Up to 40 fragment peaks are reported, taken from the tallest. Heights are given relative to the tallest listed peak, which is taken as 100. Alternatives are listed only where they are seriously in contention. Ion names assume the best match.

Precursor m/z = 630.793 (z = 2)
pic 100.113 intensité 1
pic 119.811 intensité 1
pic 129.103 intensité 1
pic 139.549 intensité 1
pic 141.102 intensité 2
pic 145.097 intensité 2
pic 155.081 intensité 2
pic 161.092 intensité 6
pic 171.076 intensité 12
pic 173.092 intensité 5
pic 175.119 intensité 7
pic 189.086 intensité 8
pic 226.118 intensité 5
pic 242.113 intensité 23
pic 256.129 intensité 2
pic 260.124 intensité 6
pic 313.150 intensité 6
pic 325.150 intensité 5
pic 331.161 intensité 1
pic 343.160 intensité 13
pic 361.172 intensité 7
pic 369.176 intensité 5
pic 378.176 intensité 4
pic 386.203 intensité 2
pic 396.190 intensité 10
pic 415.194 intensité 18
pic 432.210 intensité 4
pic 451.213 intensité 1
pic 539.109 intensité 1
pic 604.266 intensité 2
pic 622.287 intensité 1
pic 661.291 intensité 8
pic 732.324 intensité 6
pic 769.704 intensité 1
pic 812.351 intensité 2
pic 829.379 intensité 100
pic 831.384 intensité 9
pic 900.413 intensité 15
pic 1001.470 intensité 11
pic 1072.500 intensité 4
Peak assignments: 175.12 -> y1 | 604.27 -> y5 | 661.29 -> y6 | 732.32 -> y7 | 829.38 -> y8 | 415.19 -> y8++ | 900.41 -> y9 | 1001.47 -> y10 | 1072.50 -> y11 | 189.09 -> b2 | 260.12 -> b3 | 361.17 -> b4 | 432.21 -> b5 | 812.35 -> y8-NH3 | 171.08 -> b2-H2O | 242.11 -> b3-H2O | 343.16 -> b4-H2O | 161.09 -> a2 | 622.29 -> precursor-NH3++ | 145.10 -> int AT-CO | 155.08 -> int AT-H2O | 173.09 -> int AT | 226.12 -> int PAG | 331.16 -> int SATA
Top hit: TSATAPAGGEQDR
Certainty: 0.99
Modifications: none
Theoretical neutral mass: 1259.5742 Da
Cleavages seen: 8 of 12
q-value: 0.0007
Protein match: Voltage-dependent N-type calcium channel subunit alpha-1B (Cacna1b, O55017)
Position in protein: 860-872
Precursor neutral mass: 1259.571 Da
Order taken from the database: T1-S2, G9-D12

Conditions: The sample comes from Mus musculus. Conditions of this sample: material: brain. Digestion of the proteins employed trypsin. Instrument = Q Exactive.